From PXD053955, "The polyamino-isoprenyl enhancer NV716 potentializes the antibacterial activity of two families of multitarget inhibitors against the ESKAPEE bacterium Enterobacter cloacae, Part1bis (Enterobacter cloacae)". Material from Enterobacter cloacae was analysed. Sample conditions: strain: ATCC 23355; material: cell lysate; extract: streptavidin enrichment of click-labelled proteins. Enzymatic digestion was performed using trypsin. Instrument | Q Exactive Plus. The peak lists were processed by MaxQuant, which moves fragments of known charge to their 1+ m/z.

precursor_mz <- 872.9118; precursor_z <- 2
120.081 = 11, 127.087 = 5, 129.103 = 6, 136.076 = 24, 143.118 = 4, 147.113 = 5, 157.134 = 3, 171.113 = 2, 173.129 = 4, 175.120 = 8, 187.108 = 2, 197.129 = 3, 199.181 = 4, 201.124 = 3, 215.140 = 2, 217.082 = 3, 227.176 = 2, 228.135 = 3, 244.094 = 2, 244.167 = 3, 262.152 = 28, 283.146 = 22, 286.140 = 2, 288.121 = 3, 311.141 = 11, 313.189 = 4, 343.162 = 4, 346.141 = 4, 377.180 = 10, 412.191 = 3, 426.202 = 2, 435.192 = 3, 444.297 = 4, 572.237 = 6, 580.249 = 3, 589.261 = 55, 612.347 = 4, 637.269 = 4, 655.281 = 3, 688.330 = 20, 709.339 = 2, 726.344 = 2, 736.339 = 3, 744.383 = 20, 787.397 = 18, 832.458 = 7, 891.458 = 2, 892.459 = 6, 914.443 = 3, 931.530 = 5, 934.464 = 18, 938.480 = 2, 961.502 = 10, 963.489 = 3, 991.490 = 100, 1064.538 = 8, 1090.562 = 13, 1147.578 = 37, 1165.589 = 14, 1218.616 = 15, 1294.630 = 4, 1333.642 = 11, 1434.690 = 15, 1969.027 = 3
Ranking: {"YFTDAGVGFVVPDDSR": 0.99}
PTMs: none | Theoretical neutral mass: 1743.8104 Da | Precursor error: -0.8 ppm | Explained intensity: 75% | Observed mass: 1743.809 Da
Ion assignments:
175.120,y1
262.152,y2
377.180,y3
589.261,y5
688.330,y6
787.397,y7
934.464,y8
991.490,y9
1090.562,y10
1147.578,y11
1218.616,y12
1333.642,y13
1434.690,y14
311.141,b2
412.191,b3
655.281,b6
572.237,y5-NH3
709.339,y14-NH3^2
580.249,b5-H2O
637.269,b6-H2O
736.339,b7-H2O
283.146,a2
197.129,internal-VP
217.082,internal-TD
228.135,internal-AGV
244.094,internal-DAG
288.121,internal-TDA
343.162,internal-DAGV
435.192,internal-FTDA
120.081,imm. F
136.076,imm. Y